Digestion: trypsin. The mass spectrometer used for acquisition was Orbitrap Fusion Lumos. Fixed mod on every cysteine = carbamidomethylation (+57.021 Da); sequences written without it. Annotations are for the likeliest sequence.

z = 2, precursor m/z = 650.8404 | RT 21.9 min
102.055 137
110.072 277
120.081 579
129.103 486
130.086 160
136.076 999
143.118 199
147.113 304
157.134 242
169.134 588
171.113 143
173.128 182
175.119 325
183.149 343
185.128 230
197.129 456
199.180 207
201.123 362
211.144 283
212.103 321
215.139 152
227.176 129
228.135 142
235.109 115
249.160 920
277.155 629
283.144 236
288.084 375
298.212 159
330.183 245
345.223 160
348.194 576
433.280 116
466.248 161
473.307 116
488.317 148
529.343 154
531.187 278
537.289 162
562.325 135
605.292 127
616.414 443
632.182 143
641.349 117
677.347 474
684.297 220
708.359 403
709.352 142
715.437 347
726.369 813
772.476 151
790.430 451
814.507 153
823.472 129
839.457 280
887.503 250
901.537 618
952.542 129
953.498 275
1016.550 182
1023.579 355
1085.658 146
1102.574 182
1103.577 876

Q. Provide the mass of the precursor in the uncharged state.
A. Result 1299.666 Da; calc: (m/z − 1.00728) × 2.

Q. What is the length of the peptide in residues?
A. 12 amino acid residues.

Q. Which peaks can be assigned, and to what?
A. 147.113 [y1]; 562.325 [y6]; 677.347 [y7]; 790.430 [y8]; 953.498 [y9]; 201.123 [b2]; 348.194 [b3]; 129.103 [y1-H2O]; 130.086 [y1-NH3]; 330.183 [b3-H2O]; 173.128 [a2]; 120.081 [immonium F]; 136.076 [immonium Y]

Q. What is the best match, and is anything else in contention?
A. LSFYIDGSSIAK
Reliability: very strong

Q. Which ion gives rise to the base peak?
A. What appears at m/z 136.076 is immonium Y, namely the immonium ion of tyrosine.

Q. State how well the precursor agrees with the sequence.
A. The m/z should be 650.8428 in theory, so the error is -3.7 ppm.

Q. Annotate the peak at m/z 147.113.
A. m/z 147.113 is due to y1, that is, the last residue (K), charge 1+.

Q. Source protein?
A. cyclic-guanylate-specific phosphodiesterase (VC_0658, Q9KU65), residues 142 to 153.